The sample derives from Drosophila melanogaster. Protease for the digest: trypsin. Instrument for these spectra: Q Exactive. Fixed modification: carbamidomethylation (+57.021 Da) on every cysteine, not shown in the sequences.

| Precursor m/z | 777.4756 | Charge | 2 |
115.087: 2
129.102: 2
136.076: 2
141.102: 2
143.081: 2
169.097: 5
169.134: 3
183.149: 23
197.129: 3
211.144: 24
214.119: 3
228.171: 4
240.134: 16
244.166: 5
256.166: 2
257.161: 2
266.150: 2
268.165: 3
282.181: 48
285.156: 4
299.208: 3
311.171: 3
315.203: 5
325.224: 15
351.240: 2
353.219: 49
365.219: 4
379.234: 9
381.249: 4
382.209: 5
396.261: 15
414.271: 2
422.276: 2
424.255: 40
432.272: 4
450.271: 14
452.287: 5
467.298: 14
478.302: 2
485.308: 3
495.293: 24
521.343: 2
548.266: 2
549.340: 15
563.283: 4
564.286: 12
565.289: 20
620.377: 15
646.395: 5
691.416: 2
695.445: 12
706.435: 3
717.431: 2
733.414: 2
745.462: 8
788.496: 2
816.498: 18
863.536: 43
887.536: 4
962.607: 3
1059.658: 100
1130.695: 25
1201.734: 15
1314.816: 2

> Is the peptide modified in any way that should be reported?
No, there is none to report.

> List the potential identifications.
AAPLAAPVPAPLAVAPK
Probability: 0.99

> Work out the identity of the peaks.
y2 = 244.166, y3 = 315.203, y4 = 414.271, y5 = 485.308, y7 = 695.445, y9 = 863.536, y9^2 = 432.272, y10 = 962.607, y11 = 1059.658, y12 = 1130.695, y13 = 1201.734, y14 = 1314.816, y15^2 = 706.435, b2 = 143.081, b3 = 240.134, b4 = 353.219, b5 = 424.255, b6 = 495.293, b8 = 691.416, y1-H2O = 129.102, y4-H2O = 396.261, a2 = 115.087, a4 = 325.224, a6 = 467.298, int. AP-CO = 141.102, int. AP = 169.097, int. PV-CO = 169.134, int. PL-CO = 183.149, int. PV = 197.129, int. PL = 211.144, int. LAA = 256.166, int. PAP = 266.150, int. APV = 268.165, int. APL = 282.181, int. APVP = 365.219, int. PAPL = 379.234, int. PLAV = 381.249, int. PLAAP = 450.271, int. PLAVA = 452.287, int. PLAAPV = 549.340

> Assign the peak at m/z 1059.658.
The ion observed at m/z 1059.658 is y11. It represents the last 11 residues (PVPAPLAVAPK), charge 1+.

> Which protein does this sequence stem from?
RE26528p (BcDNA:RE26528, Q8SWS3), residues 157 to 173.

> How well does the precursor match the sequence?
We calculate m/z 777.4743, so the error is +1.6 ppm.